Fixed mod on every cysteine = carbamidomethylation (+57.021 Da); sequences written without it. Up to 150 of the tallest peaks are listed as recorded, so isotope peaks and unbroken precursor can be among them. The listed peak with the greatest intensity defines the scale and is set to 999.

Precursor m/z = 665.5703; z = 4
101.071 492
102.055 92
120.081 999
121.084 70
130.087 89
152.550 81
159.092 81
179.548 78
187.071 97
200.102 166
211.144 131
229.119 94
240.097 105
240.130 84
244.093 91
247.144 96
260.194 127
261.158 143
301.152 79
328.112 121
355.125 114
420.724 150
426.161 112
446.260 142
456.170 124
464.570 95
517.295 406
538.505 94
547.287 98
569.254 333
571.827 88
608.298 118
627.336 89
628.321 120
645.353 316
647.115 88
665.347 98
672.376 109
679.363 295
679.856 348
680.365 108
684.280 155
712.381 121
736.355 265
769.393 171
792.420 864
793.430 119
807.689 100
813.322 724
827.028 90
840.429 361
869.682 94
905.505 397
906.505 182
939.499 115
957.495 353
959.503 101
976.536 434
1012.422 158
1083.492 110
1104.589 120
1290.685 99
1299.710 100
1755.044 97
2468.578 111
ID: DPDAGIDEAQVEQDAQALFQAGELK selected as M+1 (very likely, 90%)
Mods: none; Chemical formula: C113H176N30O44; Theoretical neutral mass: 2657.2457 Da; Share of listed intensity explained: 59%; Backbone bonds with an ion: 14 of 24; Taxon: Homo sapiens; Order taken from the database: D1-D3, A4-G5, A9-Q10, V11-A15, G22-E23, L24-K25
Peak assignments: immonium Q 101.071, immonium E 102.055, immonium F 120.081, immonium F M+1 121.084, y1-NH3 130.087, internal DA 187.071, internal AQ 200.102, internal ID 229.119, internal QD 244.093, y2 260.194, internal LF 261.158, b3 328.112, y4 446.260, b5 456.170, y5 517.295, b6 569.254, y6-NH3 628.321, y6 645.353, b7 684.280, y7 792.420, y7 M+1 793.430, b8 813.322, y8 905.505, y8 M+1 906.505, y9 976.536, b10 1012.422, y10 1104.589

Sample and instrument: Taxonomy: Homo sapiens. Sample conditions: fraction: 10. The proteins were cleaved with trypsin. Fragmentation used: HCD.